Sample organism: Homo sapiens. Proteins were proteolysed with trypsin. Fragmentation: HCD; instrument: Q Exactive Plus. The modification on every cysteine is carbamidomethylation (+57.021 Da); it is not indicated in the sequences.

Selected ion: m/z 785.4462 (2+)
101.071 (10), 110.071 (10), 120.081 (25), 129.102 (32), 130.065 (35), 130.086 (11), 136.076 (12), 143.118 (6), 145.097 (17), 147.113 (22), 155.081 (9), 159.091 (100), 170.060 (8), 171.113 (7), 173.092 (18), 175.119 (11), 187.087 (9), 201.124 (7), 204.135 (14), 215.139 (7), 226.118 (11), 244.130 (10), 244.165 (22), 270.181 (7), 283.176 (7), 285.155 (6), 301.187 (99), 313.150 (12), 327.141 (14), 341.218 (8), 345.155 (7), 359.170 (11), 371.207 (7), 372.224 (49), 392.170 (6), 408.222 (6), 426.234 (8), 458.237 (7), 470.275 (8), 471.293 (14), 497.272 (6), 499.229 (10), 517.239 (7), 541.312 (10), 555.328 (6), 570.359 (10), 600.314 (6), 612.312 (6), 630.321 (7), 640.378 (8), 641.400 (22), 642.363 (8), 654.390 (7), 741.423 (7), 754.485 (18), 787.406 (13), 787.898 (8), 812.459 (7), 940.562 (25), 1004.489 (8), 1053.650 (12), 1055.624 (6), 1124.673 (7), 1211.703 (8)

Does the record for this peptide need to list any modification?
None to report.

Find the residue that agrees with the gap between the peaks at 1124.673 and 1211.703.
The separation is 87.030, consistent with serine (S) at residue mass 87.032.

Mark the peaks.
y1-H2O 129.102
y1-NH3 130.086
internal AV-CO 143.118
a2 145.097
y1 147.113
b2-H2O 155.081
imm W 159.091
internal AV 171.113
b2 173.092
y2 204.135
internal APG 226.118
internal AVV 270.181
y3-H2O 283.176
y3 301.187
internal AVVA 341.218
internal AWS 345.155
b3 359.170
internal ALW 371.207
y4 372.224
internal WSAL 458.237
internal WLAV 470.275
y5 471.293
b5-H2O 499.229
b5 517.239
y6 570.359
b6-H2O 612.312
b6 630.321
y7 641.400
y8 754.485
y9 940.562
y10 1053.650
y11 1124.673
y12 1211.703

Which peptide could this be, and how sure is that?
TAWSALWLAVVAPGK (prob. 0.99)

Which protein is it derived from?
SUN domain-containing protein 1 (SUN1, O94901), residues 240 to 254.

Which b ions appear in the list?
b2, b3, b5 and b6.

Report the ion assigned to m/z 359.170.
The identity of the m/z 359.170 peak is b3: the first 3 residues (TAW), charge 1+.